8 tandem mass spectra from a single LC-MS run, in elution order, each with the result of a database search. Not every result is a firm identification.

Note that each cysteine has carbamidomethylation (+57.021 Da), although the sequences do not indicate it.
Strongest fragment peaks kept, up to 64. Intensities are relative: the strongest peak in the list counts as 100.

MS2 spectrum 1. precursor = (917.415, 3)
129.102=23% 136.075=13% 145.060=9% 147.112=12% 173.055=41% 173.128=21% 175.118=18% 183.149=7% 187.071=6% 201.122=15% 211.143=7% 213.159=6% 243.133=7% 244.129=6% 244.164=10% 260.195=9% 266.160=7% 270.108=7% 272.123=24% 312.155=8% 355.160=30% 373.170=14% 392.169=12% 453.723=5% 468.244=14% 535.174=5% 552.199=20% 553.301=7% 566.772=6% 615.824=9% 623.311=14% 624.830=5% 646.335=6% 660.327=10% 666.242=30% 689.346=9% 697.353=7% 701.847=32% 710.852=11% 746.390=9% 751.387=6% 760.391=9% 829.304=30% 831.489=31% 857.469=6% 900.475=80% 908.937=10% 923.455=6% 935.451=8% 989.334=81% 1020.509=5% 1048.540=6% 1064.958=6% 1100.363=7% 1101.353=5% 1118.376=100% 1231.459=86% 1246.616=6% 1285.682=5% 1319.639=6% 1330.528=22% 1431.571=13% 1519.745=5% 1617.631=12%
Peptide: (carb)-EVTLHKDGPLGETVLECYNCGCR
ID confidence: 99%
Protein match: Regulator of nonsense transcripts 1 (UPF1, Q92900); Taxon: Homo sapiens; Precursor neutral mass: 2749.223 Da; Order not fixed by the main ion series: L4-H5, K6-G8, G11-E12, G21-C22
Fragment assignments: {"175.118": "y1", "392.169": "y3", "552.199": "y4", "666.242": "y5", "829.304": "y6", "989.334": "y7", "1118.376": "y8", "1231.459": "y9", "1330.528": "y10", "1431.571": "y11", "1617.631": "y13", "173.055": "b1", "272.123": "b2", "373.170": "b3", "623.311": "b5", "923.455": "b8", "1020.509": "b9", "660.327": "b12²⁺", "710.852": "b13²⁺", "760.391": "b14²⁺", "535.174": "y4-NH3", "1100.363": "y8-H2O", "1101.353": "y8-NH3", "355.160": "b3-H2O", "468.244": "b4-H2O", "701.847": "b13-H2O²⁺", "751.387": "b14-H2O²⁺", "145.060": "a1", "244.129": "a2", "173.128": "internal VT-CO", "183.149": "internal PL-CO", "187.071": "internal GE", "201.122": "internal VT", "211.143": "internal PL", "213.159": "internal VL", "243.133": "internal LE", "266.160": "internal HK", "270.108": "internal DGP", "136.075": "imm Y"}

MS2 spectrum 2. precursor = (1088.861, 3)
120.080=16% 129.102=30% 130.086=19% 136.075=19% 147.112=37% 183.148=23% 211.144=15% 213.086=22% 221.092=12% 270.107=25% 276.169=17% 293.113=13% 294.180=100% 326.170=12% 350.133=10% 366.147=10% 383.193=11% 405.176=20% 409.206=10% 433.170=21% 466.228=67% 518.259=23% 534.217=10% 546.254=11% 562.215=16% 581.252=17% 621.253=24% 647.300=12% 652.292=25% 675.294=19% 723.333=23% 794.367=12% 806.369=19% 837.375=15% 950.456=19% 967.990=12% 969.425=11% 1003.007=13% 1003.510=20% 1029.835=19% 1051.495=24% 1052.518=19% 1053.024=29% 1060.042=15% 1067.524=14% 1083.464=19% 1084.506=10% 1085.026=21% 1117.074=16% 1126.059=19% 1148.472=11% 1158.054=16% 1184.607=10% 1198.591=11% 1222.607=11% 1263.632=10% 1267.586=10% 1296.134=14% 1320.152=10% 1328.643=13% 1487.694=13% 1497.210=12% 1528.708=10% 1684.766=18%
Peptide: LPDGYEFKFPNRLNLEAINYM(ox)AADGDFK
ID confidence: 98%
Protein match: Galectin-1 (LGALS1, P09382); Taxon: Homo sapiens; Precursor neutral mass: 3263.561 Da; Order not fixed by the main ion series: L1-P2, F7-K8, F9-A17, I18-M21
Fragment assignments: {"147.112": "y1", "294.180": "y2", "409.206": "y3", "466.228": "y4", "581.252": "y5", "652.292": "y6", "723.333": "y7", "1158.054": "y20²⁺", "211.144": "b2", "326.170": "b3", "383.193": "b4", "546.254": "b5", "675.294": "b6", "950.456": "b8", "1003.007": "b17²⁺", "129.102": "y1-H2O", "130.086": "y1-NH3", "276.169": "y2-H2O", "806.369": "y8-CH4SO", "969.425": "y9-CH4SO", "1083.464": "y10-CH4SO", "1267.586": "y12-CH4SO", "1126.059": "y20-CH4SO²⁺", "183.148": "a2", "518.259": "a5", "647.300": "a6", "1067.524": "precursor-CH4SO³⁺", "213.086": "internal PD", "221.092": "internal GY", "270.107": "internal PDG", "293.113": "internal YE", "350.133": "internal GYE", "433.170": "internal PDGY", "562.215": "internal PDGYE", "120.080": "imm F", "136.075": "imm Y", "1003.510": "b17²⁺+i"}

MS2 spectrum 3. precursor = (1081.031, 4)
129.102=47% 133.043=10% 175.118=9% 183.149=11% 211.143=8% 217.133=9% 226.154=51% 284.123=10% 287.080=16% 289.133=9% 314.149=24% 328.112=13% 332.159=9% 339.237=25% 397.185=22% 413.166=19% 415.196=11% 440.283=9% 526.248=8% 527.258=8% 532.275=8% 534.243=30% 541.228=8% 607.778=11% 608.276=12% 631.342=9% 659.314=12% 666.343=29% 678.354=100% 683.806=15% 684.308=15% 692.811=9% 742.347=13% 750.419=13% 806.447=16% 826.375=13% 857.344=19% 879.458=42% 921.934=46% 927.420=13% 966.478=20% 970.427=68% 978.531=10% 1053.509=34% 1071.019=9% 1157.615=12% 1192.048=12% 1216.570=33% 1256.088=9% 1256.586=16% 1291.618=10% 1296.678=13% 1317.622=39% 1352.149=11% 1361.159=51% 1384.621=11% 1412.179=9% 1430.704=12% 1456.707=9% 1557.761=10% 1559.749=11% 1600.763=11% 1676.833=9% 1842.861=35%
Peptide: (carb)-TCPKPDDLPFSTVVPLKTFYEPGEEITYSCKPGYVSR
ID confidence: 99%
Protein match: Beta-2-glycoprotein 1 (APOH, P02749); Taxon: Homo sapiens; Precursor neutral mass: 4320.095 Da; Order not fixed by the main ion series: T1-P5, S11-V14, P15-L16, T18-E21, P22-E24, P32-S36
Fragment assignments: {"175.118": "y1", "678.354": "y6", "806.447": "y7", "966.478": "y8", "1053.509": "y9", "527.258": "y9²⁺", "1216.570": "y10", "1317.622": "y11", "659.314": "y11²⁺", "1430.704": "y12", "1559.749": "y13", "1842.861": "y16", "921.934": "y16²⁺", "1192.048": "y20²⁺", "1256.088": "y21²⁺", "1361.159": "y23²⁺", "314.149": "b5²⁺", "857.344": "b7", "970.427": "b8", "534.243": "b9²⁺", "607.778": "b10²⁺", "1600.763": "b14", "1352.149": "y23-H2O²⁺", "287.080": "b2-H2O", "1384.621": "b12-H2O", "692.811": "b12-H2O²⁺", "742.347": "b13-H2O²⁺", "183.149": "internal LP-CO", "211.143": "internal LP", "226.154": "internal PK", "284.123": "internal EPG", "289.133": "internal CK", "328.112": "internal PDD", "332.159": "internal PFS", "339.237": "internal PLK", "413.166": "internal EPGE", "440.283": "internal PLKT", "526.248": "internal PGEEI", "532.275": "internal PFSTV", "541.228": "internal TFYE", "631.342": "internal PFSTVV", "666.343": "internal PKPDDL", "750.419": "internal PLKTFY", "133.043": "imm C(cam)", "608.276": "b10²⁺+i", "1256.586": "y21²⁺+i"}

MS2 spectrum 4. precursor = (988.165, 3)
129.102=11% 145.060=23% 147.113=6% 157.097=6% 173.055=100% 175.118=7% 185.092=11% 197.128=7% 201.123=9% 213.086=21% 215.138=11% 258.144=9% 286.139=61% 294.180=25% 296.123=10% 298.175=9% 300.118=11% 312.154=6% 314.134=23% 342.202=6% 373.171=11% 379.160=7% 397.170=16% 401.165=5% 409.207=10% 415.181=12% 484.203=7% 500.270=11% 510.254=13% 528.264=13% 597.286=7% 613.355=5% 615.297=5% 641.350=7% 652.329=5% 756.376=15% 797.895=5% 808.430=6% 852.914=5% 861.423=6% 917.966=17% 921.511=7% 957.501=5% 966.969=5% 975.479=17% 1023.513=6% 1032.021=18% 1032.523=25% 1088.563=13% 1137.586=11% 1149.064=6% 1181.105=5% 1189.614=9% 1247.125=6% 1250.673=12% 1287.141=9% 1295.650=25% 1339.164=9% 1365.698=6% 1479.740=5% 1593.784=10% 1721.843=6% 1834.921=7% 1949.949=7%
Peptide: (carb)-EISPDTTLLDLQNNDISELRKDDFK
ID confidence: 99%
Protein match: Biglycan (BGN, P21810); Taxon: Homo sapiens; Precursor neutral mass: 2961.473 Da; Order not fixed by the main ion series: S17-E18, K21-D22
Fragment assignments: {"147.113": "y1", "294.180": "y2", "409.207": "y3", "652.329": "y5", "808.430": "y6", "921.511": "y7", "1137.586": "y9", "1250.673": "y10", "1365.698": "y11", "1479.740": "y12", "1593.784": "y13", "1721.843": "y14", "861.423": "y14²⁺", "1834.921": "y15", "917.966": "y15²⁺", "1949.949": "y16", "975.479": "y16²⁺", "1032.021": "y17²⁺", "1088.563": "y18²⁺", "1189.614": "y20²⁺", "1247.125": "y21²⁺", "1295.650": "y22²⁺", "1339.164": "y23²⁺", "173.055": "b1", "286.139": "b2", "373.171": "b3", "129.102": "y1-H2O", "852.914": "y14-NH3²⁺", "966.969": "y16-NH3²⁺", "1023.513": "y17-NH3²⁺", "1181.105": "y20-NH3²⁺", "1287.141": "y22-NH3²⁺", "145.060": "a1", "258.144": "a2", "157.097": "internal SP-CO", "185.092": "internal SP", "197.128": "internal TL-H2O", "201.123": "internal IS", "213.086": "internal PD", "215.138": "internal TL", "296.123": "internal PDT-H2O", "298.175": "internal ISP", "300.118": "internal SPD", "314.134": "internal PDT", "342.202": "internal LLD", "401.165": "internal SPDT", "415.181": "internal PDTT", "528.264": "internal PDTTL", "641.350": "internal PDTTLL", "1032.523": "y17²⁺+i"}

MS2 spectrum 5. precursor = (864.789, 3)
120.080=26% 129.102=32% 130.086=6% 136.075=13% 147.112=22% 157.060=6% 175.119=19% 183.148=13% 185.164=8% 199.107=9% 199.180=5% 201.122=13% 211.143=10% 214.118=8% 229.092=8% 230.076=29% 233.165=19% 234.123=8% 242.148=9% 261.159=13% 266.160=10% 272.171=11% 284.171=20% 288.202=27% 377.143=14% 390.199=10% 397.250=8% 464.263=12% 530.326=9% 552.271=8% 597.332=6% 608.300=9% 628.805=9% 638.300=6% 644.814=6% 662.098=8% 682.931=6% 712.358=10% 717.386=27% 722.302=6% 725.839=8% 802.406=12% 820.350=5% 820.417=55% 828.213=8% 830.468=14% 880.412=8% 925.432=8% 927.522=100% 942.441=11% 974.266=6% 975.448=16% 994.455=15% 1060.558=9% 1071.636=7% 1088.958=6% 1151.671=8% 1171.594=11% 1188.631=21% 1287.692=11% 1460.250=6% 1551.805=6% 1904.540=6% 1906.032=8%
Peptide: N(deam)NFFVEKNPTIVNFPITNVDLR
ID confidence: 50%
Not ruled out: NN(deam)FFVEKNPTIVNFPITNVDLR, probability 45%
Positional isomers that this scan does not fully resolve.
Protein match: Ubiquitin carboxyl-terminal hydrolase 39 (USP39, Q53GS9); Taxon: Homo sapiens; Precursor neutral mass: 2591.345 Da
Fragment assignments under the best match: {"175.119": "y1", "288.202": "y2", "717.386": "y6", "830.468": "y7", "927.522": "y8", "464.263": "y8²⁺", "1188.631": "y10", "1287.692": "y11", "230.076": "b2", "377.143": "b3", "880.412": "b7", "994.455": "b8", "1171.594": "y10-NH3", "644.814": "b11-NH3²⁺", "120.080": "imm F"}

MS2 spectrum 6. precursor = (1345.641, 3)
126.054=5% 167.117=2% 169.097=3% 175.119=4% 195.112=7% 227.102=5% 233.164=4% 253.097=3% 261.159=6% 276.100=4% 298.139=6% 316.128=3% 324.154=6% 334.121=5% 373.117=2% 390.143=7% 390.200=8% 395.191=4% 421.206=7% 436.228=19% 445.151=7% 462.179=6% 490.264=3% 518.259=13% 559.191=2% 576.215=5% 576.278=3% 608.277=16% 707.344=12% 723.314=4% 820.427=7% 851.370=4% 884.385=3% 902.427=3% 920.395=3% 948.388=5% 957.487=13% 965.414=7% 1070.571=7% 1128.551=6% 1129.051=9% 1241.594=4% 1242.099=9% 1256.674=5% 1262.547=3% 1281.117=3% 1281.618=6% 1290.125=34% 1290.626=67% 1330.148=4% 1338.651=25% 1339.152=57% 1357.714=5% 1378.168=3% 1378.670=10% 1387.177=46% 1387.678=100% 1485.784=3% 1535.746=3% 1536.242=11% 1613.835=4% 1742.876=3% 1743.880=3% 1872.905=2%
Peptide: FLEWM(ox)QNPEAPPPPEPTWEEQQTSVLHLVGDNFR
ID confidence: 99%
Protein match: Protein disulfide-isomerase A5 (PDIA5, Q14554); Taxon: Homo sapiens; Precursor neutral mass: 4033.901 Da; Order not fixed by the main ion series: F1-L2, P8-A10, P14-E15, P16-E19, S24-V25, G30-D31, N32-F33
Fragment assignments: {"175.119": "y1", "436.228": "y3", "608.277": "y5", "707.344": "y6", "820.427": "y7", "957.487": "y8", "1070.571": "y9", "1256.674": "y11", "1357.714": "y12", "1485.784": "y13", "1613.835": "y14", "1742.876": "y15", "1128.551": "y19²⁺", "1241.594": "y21²⁺", "1290.125": "y22²⁺", "1338.651": "y23²⁺", "1387.177": "y24²⁺", "1535.746": "y27²⁺", "261.159": "b2", "390.200": "b3", "576.278": "b4", "723.314": "b5", "851.370": "b6", "965.414": "b7", "1262.547": "b10", "1281.117": "y22-H2O²⁺", "1281.618": "y22-NH3²⁺", "1330.148": "y23-NH3²⁺", "1378.168": "y24-H2O²⁺", "1378.670": "y24-NH3²⁺", "948.388": "b7-NH3", "233.164": "a2", "167.117": "internal PP-CO", "169.097": "internal AP", "195.112": "internal PP", "227.102": "internal PE", "276.100": "internal M(ox)Q", "298.139": "internal PEA", "316.128": "internal EW", "324.154": "internal PPE", "334.121": "internal WM(ox)", "390.143": "internal M(ox)QN", "395.191": "internal PEAP", "421.206": "internal PPPE", "462.179": "internal WM(ox)Q", "518.259": "internal PPPPE", "1129.051": "y19²⁺+i", "1242.099": "y21²⁺+i", "1290.626": "y22²⁺+i", "1339.152": "y23²⁺+i", "1387.678": "y24²⁺+i", "1536.242": "y27²⁺+i", "1743.880": "y15+i"}

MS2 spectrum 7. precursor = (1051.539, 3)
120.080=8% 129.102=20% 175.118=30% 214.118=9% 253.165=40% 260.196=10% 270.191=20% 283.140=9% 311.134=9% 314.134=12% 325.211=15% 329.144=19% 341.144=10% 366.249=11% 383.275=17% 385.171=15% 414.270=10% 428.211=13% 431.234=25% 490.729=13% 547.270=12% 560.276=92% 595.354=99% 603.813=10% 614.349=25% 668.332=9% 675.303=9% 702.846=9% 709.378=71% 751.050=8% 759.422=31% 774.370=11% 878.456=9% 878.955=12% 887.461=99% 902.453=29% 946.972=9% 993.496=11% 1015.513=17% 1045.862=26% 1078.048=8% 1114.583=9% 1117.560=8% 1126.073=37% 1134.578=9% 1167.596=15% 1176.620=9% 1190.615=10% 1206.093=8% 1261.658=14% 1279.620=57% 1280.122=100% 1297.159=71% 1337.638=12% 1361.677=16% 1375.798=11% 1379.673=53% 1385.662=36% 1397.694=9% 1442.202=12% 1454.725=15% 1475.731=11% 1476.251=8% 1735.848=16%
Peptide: LRIPDFCPPAPDQIDRFVQIVDEANAR
ID confidence: 99%
Protein match: Dual specificity protein phosphatase 23 (DUSP23, Q9BVJ7); Taxon: Homo sapiens; Precursor neutral mass: 3151.595 Da; Order not fixed by the main ion series: L1-R2, P4-D5, P8-A10, P11-D12, Q13-D15, A24-A26
Fragment assignments: {"175.118": "y1", "431.234": "y4", "560.276": "y5", "675.303": "y6", "774.370": "y7", "887.461": "y8", "1015.513": "y9", "1114.583": "y10", "1261.658": "y11", "709.378": "y12²⁺", "993.496": "y17²⁺", "1126.073": "y20²⁺", "1206.093": "y21²⁺", "1279.620": "y22²⁺", "1385.662": "y24²⁺", "1442.202": "y25²⁺", "270.191": "b2", "383.275": "b3", "595.354": "b5", "902.453": "b7", "1167.596": "b10", "1379.673": "b12", "1735.848": "b15", "1297.159": "b22²⁺", "1361.677": "b23²⁺", "878.456": "y15-H2O²⁺", "878.955": "y15-NH3²⁺", "1117.560": "y20-NH3²⁺", "253.165": "b2-NH3", "366.249": "b3-NH3", "1045.862": "precursor-NH3³⁺", "341.144": "internal PDQ", "120.080": "imm F", "1280.122": "y22²⁺+i"}

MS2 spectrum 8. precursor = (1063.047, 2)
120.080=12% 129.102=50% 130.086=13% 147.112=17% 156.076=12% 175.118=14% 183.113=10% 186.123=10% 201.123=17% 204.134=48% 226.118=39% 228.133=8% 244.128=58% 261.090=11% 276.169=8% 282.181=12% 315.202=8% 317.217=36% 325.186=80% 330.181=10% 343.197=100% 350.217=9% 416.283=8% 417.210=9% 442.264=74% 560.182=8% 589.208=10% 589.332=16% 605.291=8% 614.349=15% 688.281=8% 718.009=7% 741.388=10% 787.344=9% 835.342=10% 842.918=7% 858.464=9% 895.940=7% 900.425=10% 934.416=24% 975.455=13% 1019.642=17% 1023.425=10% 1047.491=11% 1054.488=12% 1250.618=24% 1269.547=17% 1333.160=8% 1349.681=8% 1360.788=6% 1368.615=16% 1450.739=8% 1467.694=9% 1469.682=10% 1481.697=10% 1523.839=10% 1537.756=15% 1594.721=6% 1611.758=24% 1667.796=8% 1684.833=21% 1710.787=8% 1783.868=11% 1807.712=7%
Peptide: (ac)-VTVVFSTVFKDDDDVVIGK
ID confidence: 90%
Protein match: Actin-related protein 2/3 complex subunit 2 (ARPC2, O15144); Taxon: Homo sapiens; Precursor neutral mass: 2124.079 Da; Order not fixed by the main ion series: V1-V3, F9-K10, D11-V15
Fragment assignments: {"147.112": "y1", "204.134": "y2", "317.217": "y3", "416.283": "y4", "975.455": "y9", "1250.618": "y11", "1349.681": "y12", "1450.739": "y13", "1537.756": "y14", "1684.833": "y15", "842.918": "y15²⁺", "1783.868": "y16", "129.102": "y1-H2O", "130.086": "y1-NH3", "186.123": "y2-H2O", "1667.796": "y15-NH3", "895.940": "b16-H2O²⁺", "120.080": "imm F"}

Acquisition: The sample analysed here came from Homo sapiens. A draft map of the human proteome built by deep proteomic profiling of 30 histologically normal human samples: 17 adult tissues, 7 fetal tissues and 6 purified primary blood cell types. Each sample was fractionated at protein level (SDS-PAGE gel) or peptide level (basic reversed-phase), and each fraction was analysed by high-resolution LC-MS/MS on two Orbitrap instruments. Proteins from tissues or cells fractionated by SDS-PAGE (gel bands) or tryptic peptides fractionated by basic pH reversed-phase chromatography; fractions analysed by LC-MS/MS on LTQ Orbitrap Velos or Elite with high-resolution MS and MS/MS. Sample conditions: clinical group: histologically normal; time: fetal; material: testis; extract: basic reversed-phase peptide fractionation; method: basic reversed-phase fractionation, LTQ Orbitrap Elite; fraction: 14. The protease used was trypsin. Precursors were fragmented using HCD.